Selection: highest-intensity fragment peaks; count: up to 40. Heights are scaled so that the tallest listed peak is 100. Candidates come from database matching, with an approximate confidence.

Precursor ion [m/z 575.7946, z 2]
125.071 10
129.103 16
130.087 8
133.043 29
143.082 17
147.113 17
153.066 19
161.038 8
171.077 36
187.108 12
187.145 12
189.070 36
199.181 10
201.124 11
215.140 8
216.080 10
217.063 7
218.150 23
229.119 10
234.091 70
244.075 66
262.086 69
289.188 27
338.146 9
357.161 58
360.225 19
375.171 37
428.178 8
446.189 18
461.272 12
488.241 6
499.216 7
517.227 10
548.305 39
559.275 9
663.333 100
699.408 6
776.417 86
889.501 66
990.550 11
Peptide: C(+57.02)TLIDSTAAAK
Conf.: 99%
Mods: carbamidomethylation on C1
Precursor mass error: +4.1 ppm
Bonds covered: 10 of 10
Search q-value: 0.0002
Order not fixed by the main ion series: none
Assignments:
125.071 10 n/a
129.103 16 y1-H2O+
130.087 8 y1-NH3+
133.043 29 a1+
143.082 17 internal-AA
147.113 17 y1+
153.066 19 n/a
161.038 8 n/a
171.077 36 n/a
187.108 12 n/a
187.145 12 internal-TL-CO
189.070 36 n/a
199.181 10 n/a
201.124 11 y2-NH3+
215.140 8 internal-TL
216.080 10 n/a
217.063 7 n/a
218.150 23 y2+
229.119 10 internal-ID
234.091 70 a2+
244.075 66 b2-H2O+
262.086 69 b2+
289.188 27 y3+
338.146 9 n/a
357.161 58 b3-H2O+
360.225 19 y4+
375.171 37 b3+
428.178 8 n/a
446.189 18 n/a
461.272 12 y5+
488.241 6 n/a
499.216 7 n/a
517.227 10 n/a
548.305 39 y6+
559.275 9 n/a
663.333 100 y7+
699.408 6 n/a
776.417 86 y8+
889.501 66 y9+
990.550 11 y10+

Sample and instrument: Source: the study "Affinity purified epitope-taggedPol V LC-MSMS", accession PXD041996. Sample from Arabidopsis thaliana. The sample: strain: T87 cell line; material: cultured cells; genotype: stably expressing 3xFLAG-10xHis-NRPE1 and GFP; extract: anti-FLAG affinity purified Pol V complex; medium: JPL3 medium. Proteolysis was carried out with trypsin. MS/MS on Q Exactive, fragmentation by HCD.